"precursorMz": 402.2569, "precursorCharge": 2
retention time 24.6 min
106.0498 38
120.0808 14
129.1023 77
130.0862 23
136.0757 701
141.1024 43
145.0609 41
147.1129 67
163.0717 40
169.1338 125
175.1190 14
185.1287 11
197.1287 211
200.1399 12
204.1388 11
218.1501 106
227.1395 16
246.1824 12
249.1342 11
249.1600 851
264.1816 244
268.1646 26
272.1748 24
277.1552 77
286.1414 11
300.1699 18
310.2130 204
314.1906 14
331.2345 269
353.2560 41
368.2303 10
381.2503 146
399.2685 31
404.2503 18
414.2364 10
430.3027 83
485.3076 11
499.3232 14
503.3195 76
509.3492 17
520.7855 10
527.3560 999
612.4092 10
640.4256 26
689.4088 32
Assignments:
y1 147.11
y2 218.15
y3 331.23
y4 430.30
y5 527.36
y5^2 264.18
b2 277.16
y1-H2O 129.10
y1-NH3 130.09
y2-H2O 200.14
a2 249.16
int PV-CO 169.13
int LA 185.13
int PV 197.13
int IPV 310.21
int PVLA 381.25
imm. Y 136.08
ID: YIPVLAK (prob. 0.98)
Modified residues: none; Molecular formula: C40H66N8O9; Bond coverage: 5 of 6; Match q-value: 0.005; From protein: Glycosyl transferase family 2 (Celly_2562, F0RIN5); Residues: 177-183; Order taken from the database: Y1-I2

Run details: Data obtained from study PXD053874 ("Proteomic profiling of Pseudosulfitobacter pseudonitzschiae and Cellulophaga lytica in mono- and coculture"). The study's record names Cellulophaga lytica and Pseudosulfitobacter pseudonitzschiae. The sample: material: cells from agar colonies; medium: RMAR agar (1.2% agar). The protease here was trypsin. The measurements used Orbitrap Exploris 480 as the mass spectrometer and HCD for fragmentation.